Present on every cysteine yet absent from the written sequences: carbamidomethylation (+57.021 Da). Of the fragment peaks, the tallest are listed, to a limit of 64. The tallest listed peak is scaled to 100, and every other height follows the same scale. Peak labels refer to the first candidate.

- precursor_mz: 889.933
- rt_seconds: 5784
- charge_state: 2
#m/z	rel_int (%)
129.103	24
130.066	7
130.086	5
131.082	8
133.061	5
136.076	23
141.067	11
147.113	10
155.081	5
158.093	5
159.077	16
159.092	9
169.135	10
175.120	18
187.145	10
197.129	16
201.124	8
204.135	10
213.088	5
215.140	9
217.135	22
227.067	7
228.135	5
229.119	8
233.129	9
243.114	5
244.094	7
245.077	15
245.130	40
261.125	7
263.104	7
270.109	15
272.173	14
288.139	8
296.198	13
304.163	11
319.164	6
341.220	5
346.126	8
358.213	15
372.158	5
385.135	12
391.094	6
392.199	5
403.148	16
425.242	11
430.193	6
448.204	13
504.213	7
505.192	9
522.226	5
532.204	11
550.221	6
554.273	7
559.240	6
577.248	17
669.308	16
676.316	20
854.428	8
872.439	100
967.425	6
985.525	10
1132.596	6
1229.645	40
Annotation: {"129.103": "y1-H2O+", "130.086": "y1-NH3+", "131.082": "a2+", "141.067": "b2-H2O+", "147.113": "y1+", "159.077": "b2+", "169.135": "PV-CO internal", "197.129": "PV internal", "201.124": "VE-CO internal", "204.135": "y2+", "217.135": "FP-CO internal", "227.067": "ED-H2O internal", "229.119": "VE internal", "245.077": "ED internal", "245.130": "FP internal", "263.104": "DF internal", "270.109": "b3-H2O+", "296.198": "PVV internal", "319.164": "y3+", "346.126": "TED internal", "358.213": "PFI internal", "385.135": "b4-H2O+", "392.199": "FPF internal", "403.148": "b4+", "425.242": "PVVE internal", "430.193": "y4-H2O+", "448.204": "y4+", "522.226": "a5+", "532.204": "b5-H2O+", "550.221": "b5+", "559.240": "y5-H2O+", "577.248": "y5+", "669.308": "PVVEED internal", "676.316": "y6+", "854.428": "y8-H2O+", "872.439": "y8+", "985.525": "y9+", "1132.596": "y10+", "1229.645": "y11+"}
Hits:
- GTEDFPFIPVVEEDGK (confidence 0.99)
Calculated monoisotopic mass: 1777.8410 Da
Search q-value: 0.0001
Protein: dITP/XTP pyrophosphatase (kustc1104, Q1PXA0)
Taxon: Kuenenia stuttgartiensis
Neutral mass: 1777.851 Da
Order not fixed by the main ion series: G1-T2, E3-D4, P9-V10

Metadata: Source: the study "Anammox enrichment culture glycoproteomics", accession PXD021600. The study covers Candidatus Kuenenia stuttgartensis and Candidatus Brocadia sapporoensis. Experimental condition: material: enrichment culture biomass. Enzymatic digestion was performed using trypsin. MS instrument: Q Exactive | fragmentation: HCD.